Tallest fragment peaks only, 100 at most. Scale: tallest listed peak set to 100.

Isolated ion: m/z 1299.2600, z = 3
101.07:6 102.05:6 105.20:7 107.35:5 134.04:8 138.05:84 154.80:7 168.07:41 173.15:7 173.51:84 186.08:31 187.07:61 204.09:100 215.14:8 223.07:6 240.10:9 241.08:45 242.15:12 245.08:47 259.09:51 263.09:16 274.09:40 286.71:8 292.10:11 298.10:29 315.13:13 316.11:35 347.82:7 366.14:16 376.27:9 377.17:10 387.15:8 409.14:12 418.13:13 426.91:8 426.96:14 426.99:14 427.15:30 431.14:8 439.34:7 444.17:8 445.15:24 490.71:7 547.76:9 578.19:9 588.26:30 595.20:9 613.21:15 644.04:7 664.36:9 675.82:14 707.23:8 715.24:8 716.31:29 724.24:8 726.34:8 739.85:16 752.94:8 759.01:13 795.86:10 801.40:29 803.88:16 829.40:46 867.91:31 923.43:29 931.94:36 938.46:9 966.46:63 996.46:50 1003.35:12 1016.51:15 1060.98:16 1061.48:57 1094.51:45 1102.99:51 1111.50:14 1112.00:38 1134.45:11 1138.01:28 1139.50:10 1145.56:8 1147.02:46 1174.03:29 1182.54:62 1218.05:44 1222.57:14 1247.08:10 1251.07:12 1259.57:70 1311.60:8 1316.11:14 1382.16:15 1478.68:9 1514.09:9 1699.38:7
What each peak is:
  134.04 y1 +D
  263.09 y2 +E
  578.19 y5 +EGE
  707.23 y6 +E
  1134.45 y10
  588.26 b5
  716.31 b6 +Q
  829.40 b7 +L
  966.46 b8 +H
  1094.51 b9 +Q
  547.76 b9^2
  1222.57 b10 +Q
  675.82 b11^2 +Q
  1478.68 b12 +Q
  739.85 b12^2
  803.88 b13^2 +Q
  867.91 b14^2 +Q
  931.94 b15^2 +Q
  996.46 b16^2 +E
  1060.98 b17^2 +E
  1111.50 b18^2 +T
  1147.02 b19^2 +A
  1182.54 b20^2 +A
  1218.05 b21^2 +A
  245.08 y2-H2O
  431.14 y4-H2O
  1003.35 y9-H2O
  923.43 b15-NH3^2
  1102.99 b18-NH3^2
  1138.01 b19-H2O^2
  1174.03 b20-NH3^2
  1259.57 b22-H2O^2
  1316.11 b23-H2O^2
  801.40 a7
  938.46 a8
  187.07 GE internal
  215.14 TL internal
  241.08 EE-H2O internal
  242.15 QL internal
  259.09 EE internal
  298.10 GEE-H2O internal
  315.13 QGE internal
  316.11 GEE internal
  387.15 QEE internal
  418.13 C(cam)EQ internal
  444.17 QGEE internal
  445.15 GEEE internal
  101.07 Q immonium
  102.05 E immonium
Possible identities:
* RAAC(cam)EQLHQQQQQQQEETAAATLLLQGEEEGEED (very strong)
Modifications: carbamidomethylation on C4 | Chemical formula: C157H251N49O65S | Theoretical neutral mass: 3894.7562 Da | Share of listed intensity explained: 60% | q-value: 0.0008 | Protein match: Transcriptional activator protein Pur-alpha (PURA, Q00577) | Residues whose order the peaks leave open: R1-E5, T22-L24, L25-E28, E30-E32

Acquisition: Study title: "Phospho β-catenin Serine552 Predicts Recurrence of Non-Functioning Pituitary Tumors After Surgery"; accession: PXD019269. Sample organism: Homo sapiens. Digestion of the proteins employed trypsin. Run on LTQ Orbitrap, fragmented with HCD.